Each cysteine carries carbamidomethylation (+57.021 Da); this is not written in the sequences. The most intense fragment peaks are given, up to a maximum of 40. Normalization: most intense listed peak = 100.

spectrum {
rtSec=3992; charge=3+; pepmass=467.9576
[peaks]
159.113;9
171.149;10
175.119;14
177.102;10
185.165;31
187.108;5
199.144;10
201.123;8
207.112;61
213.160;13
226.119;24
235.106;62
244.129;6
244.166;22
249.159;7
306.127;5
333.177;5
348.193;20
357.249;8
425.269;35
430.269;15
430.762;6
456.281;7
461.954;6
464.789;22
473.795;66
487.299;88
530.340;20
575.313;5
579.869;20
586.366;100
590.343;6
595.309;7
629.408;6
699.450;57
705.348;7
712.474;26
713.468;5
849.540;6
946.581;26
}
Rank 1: GSVVLPHGLGKPIK
Confidence in the match: almost certain, 98%
Error: +0.4 ppm
Intensity explained: 30%
Bond coverage: 7 of 13
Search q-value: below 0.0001
Protein match: Large ribosomal subunit protein uL1 (rplA, O67759)
Location: 64-77
Taxon: Aquifex aeolicus
Stretches of unproven order: G1-S2, G8-K11, P12-K14
Peak assignments: 226.12 [b3-H2O+], 244.13 [b3+], 357.25 [y3+], 425.27 [y8++], 456.28 [b5+], 461.95 [parent-H2O+++], 473.80 [y9++], 530.34 [y10++], 579.87 [y11++], 590.34 [internal-PHGLGK], 629.41 [y12++], 712.47 [y7+], 849.54 [y8+], 946.58 [y9+]
Probably mixed in: AYIVGGVVR, charge 2, m/z 467.28; its peaks: 175.12 [y1+], 235.11 [b2+], 348.19 [b3+], 487.30 [y5+], 586.37 [y6+], 699.45 [y7+]

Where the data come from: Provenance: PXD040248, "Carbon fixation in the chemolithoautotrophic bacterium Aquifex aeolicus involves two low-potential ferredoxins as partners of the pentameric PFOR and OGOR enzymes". This sample is of Aquifex aeolicus origin. The proteins were cleaved with trypsin. Instrument: Q Exactive, HCD.